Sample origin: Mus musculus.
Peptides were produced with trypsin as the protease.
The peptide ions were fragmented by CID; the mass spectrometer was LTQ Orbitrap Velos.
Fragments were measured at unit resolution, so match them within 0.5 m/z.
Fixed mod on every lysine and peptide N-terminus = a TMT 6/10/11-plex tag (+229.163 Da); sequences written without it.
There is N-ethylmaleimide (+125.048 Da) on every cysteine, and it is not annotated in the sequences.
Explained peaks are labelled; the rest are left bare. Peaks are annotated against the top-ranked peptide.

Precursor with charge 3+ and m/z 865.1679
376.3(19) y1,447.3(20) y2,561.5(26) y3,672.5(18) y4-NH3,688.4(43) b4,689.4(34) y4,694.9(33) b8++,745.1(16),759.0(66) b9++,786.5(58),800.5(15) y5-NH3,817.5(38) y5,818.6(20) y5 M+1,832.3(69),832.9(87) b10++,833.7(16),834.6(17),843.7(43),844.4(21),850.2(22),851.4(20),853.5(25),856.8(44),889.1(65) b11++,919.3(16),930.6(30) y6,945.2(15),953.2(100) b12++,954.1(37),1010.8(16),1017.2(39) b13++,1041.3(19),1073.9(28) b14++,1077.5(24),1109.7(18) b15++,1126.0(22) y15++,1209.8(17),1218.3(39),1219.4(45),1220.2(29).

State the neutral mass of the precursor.
The m/z less the proton mass (1.00728), all multiplied by 3, is 2592.482 Da.

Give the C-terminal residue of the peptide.
It is lysine (K).

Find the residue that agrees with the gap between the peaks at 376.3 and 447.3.
The two peaks differ by 71.0; this matches alanine (A), residue mass 71.0.

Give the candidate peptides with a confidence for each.
LTEDKETLQFLQQNAK
Probability correct: 0.99
Competing matches: -

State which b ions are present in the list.
b4, b8, b9, b10, b11, b12, b13, b14 and b15.

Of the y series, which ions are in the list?
y1, y2, y3, y4, y5, y6 and y15.

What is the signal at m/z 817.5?
The peak at m/z 817.5 is assigned to y5, which represents the last 5 residues (QQNAK), charge 1+.